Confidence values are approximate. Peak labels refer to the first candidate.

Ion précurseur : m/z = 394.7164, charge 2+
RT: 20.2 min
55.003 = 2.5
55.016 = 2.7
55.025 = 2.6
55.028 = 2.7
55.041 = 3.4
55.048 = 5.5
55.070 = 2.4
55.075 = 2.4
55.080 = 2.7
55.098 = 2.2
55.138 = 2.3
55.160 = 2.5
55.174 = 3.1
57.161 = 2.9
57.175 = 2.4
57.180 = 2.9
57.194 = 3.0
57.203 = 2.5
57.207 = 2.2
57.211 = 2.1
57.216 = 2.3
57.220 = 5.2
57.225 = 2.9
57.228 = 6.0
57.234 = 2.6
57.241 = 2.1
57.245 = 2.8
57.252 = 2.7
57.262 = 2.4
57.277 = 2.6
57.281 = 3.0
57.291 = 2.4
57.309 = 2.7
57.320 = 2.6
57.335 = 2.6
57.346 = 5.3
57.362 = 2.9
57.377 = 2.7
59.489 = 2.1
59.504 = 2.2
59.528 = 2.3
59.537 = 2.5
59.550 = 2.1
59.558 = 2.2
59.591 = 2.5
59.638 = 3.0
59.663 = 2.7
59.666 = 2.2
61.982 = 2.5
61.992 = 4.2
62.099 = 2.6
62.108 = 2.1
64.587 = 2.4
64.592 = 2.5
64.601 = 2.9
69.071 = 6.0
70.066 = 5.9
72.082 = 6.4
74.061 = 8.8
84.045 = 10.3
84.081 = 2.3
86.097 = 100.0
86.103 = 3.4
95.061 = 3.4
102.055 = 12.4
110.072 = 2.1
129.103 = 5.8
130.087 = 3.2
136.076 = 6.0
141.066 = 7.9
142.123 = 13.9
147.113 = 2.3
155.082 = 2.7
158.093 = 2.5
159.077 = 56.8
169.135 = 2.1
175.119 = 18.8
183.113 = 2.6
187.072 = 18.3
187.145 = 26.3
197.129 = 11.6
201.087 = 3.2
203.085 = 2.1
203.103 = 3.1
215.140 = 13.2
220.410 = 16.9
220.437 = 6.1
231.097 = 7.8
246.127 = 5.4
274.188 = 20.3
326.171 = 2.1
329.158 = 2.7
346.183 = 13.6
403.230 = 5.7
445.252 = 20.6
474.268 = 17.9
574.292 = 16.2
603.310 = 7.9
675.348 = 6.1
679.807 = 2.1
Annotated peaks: y1 at 175.119; y3 at 346.183; y4 at 445.252; y5 at 574.292; y6 at 675.348; b2 at 215.140; y1-NH3 at 158.093; y3-NH3 at 329.158; b2-H2O at 197.129; b3-H2O at 326.171; a2 at 187.145; imm(V) at 72.082; imm(T) at 74.061; imm(E-H2O) at 84.045; imm(L/I) at 86.097; imm(E) at 102.055
Sequence: ITEVGNR (confidence 0.98)
Mods: none
Formula: C32H57N11O12
Calculated monoisotopic mass: 787.4188 Da
Mass error: -0.7 ppm
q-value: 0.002
From protein: GTP:AMP phosphotransferase, mitochondrial (Ak3, Q9VGU6)
Location: 77-83
Organism: Drosophila melanogaster
Order not shown by the fragments: G5-N6

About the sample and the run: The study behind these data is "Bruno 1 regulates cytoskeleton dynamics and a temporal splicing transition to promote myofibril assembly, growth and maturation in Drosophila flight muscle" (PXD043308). The biological material was derived from Drosophila melanogaster. Recorded for this sample: material: flight muscle. Protease for the digest: trypsin. Measured on Q Exactive HF (HCD).